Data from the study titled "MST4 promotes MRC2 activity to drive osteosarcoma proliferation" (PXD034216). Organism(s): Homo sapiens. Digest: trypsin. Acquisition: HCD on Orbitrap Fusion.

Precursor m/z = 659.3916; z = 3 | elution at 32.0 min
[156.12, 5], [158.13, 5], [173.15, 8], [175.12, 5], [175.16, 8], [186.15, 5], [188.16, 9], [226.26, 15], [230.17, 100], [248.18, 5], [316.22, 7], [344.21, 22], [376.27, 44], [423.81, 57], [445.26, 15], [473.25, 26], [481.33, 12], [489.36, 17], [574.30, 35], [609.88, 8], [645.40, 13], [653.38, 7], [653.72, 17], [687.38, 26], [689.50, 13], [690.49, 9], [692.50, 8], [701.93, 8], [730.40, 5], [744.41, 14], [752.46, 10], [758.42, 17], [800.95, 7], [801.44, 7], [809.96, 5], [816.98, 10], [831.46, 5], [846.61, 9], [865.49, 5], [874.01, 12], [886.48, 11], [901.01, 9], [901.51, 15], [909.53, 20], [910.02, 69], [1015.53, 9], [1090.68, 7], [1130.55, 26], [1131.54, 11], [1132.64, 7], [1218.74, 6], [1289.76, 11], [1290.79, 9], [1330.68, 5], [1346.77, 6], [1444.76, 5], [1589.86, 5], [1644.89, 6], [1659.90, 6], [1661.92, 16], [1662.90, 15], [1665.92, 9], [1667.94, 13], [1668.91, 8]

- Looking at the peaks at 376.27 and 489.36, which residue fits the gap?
  The two peaks differ by 113.09; this matches leucine or isoleucine (L/I), residue mass 113.08.

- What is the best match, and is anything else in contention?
  (tmt)-NETIAQEDK(tmt)IK(tmt) 99%

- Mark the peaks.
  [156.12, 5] [?], [158.13, 5] [?], [173.15, 8] [?], [175.12, 5] [?], [175.16, 8] [?], [186.15, 5] [?], [188.16, 9] [?], [226.26, 15] [?], [230.17, 100] [whole tag], [248.18, 5] [?], [316.22, 7] [a1], [344.21, 22] [b1], [376.27, 44] [y1], [423.81, 57] [y3++], [445.26, 15] [a2], [473.25, 26] [b2], [481.33, 12] [y4++], [489.36, 17] [y2], [574.30, 35] [b3], [609.88, 8] [y6++], [645.40, 13] [y7++], [653.38, 7] [precursor-H2O+++], [653.72, 17] [precursor-NH3+++], [687.38, 26] [b4], [689.50, 13] [?], [690.49, 9] [?], [692.50, 8] [?], [701.93, 8] [y8++], [730.40, 5] [?], [744.41, 14] [b9++], [752.46, 10] [y9++], [758.42, 17] [b5], [800.95, 7] [b10++], [801.44, 7] [?], [809.96, 5] [?], [816.98, 10] [y10++], [831.46, 5] [?], [846.61, 9] [y3], [865.49, 5] [?], [874.01, 12] [?], [886.48, 11] [b6], [901.01, 9] [?], [901.51, 15] [?], [909.53, 20] [?], [910.02, 69] [?], [1015.53, 9] [b7], [1090.68, 7] [y5], [1130.55, 26] [b8], [1131.54, 11] [?], [1132.64, 7] [?], [1218.74, 6] [y6], [1289.76, 11] [?], [1290.79, 9] [?], [1330.68, 5] [?], [1346.77, 6] [?], [1444.76, 5] [?], [1589.86, 5] [?], [1644.89, 6] [?], [1659.90, 6] [?], [1661.92, 16] [?], [1662.90, 15] [?], [1665.92, 9] [?], [1667.94, 13] [?], [1668.91, 8] [?]